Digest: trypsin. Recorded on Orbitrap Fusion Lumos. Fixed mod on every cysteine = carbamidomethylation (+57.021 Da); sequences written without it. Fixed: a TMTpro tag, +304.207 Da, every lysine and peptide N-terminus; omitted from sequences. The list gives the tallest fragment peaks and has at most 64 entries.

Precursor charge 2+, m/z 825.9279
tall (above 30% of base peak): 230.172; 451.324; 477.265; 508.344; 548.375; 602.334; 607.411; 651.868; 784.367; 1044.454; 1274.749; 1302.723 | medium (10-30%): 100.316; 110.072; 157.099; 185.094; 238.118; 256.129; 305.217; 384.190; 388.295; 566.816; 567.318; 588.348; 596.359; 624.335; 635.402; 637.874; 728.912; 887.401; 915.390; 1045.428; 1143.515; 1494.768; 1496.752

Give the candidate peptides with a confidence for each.
  GDFCMEVGK (confidence 99%)

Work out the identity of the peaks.
| m/z | ion |
|---|---|
| 477.265 | b(2) |
| 1044.454 | b(6) |
| 508.344 | y(2) |
| 451.324 | y(1) |
| 784.367 | b(4) |
| 607.411 | y(3) |
| 305.217 | cleaved tag |
| 915.390 | b(5) |
| 1143.515 | b(7) |
| 624.335 | b(3) |